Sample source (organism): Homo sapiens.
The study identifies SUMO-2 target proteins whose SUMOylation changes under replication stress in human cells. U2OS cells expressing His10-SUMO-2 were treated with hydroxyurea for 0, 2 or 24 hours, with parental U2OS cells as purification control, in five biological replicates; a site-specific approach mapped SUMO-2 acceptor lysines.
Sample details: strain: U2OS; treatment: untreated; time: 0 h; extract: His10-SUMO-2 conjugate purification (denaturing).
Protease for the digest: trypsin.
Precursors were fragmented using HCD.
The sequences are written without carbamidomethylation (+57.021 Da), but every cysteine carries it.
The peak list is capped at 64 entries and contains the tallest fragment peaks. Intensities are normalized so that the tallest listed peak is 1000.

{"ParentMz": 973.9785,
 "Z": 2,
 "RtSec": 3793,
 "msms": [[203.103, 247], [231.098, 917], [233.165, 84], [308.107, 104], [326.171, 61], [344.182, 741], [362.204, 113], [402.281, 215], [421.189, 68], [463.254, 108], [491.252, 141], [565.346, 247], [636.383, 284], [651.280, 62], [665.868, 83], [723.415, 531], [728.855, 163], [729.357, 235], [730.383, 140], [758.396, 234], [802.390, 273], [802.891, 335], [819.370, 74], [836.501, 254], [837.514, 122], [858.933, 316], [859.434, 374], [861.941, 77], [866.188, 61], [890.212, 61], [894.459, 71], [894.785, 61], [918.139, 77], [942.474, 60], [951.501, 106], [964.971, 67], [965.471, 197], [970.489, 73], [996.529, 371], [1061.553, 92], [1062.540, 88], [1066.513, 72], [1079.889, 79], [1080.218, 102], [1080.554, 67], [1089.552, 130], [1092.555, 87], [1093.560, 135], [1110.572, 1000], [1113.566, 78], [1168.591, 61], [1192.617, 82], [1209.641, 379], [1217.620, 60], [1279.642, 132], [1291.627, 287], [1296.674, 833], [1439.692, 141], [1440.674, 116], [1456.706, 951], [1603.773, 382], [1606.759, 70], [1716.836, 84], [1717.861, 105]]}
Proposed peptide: TELFCSVNCLSAYRVK
Reliability: 0.99
Molecular formula: C84H135N23O26S2
Share of listed intensity explained: 76%
Backbone bonds with an ion: 12 of 15
Protein match: Zinc finger MYM-type protein 4 (ZMYM4, Q5VZL5)
Organism: Homo sapiens
Neutral mass: 1945.942 Da
Residues whose order the peaks leave open: T1-E2, R14-K16
Fragment ions: a2 203.103 | b2 231.098 | int FC 308.107 | b3-H2O 326.171 | b3 344.182 | y3 402.281 | int LFC 421.189 | a4 463.254 | b4 491.252 | y4 565.346 | y5 636.383 | b5 651.280 | y6 723.415 | y12^2 728.855 | y12^2 M+1 729.357 | y13^2 802.390 | y13^2 M+1 802.891 | b7-H2O 819.370 | y7 836.501 | y14^2 858.933 | y14^2 M+1 859.434 | parent-H2O^2 964.971 | parent-NH3^2 965.471 | y8 996.529 | y9-H2O 1092.555 | y9 1110.572 | y10-NH3 1192.617 | y10 1209.641 | y11-NH3 1279.642 | y11 1296.674 | y12 1456.706 | y13 1603.773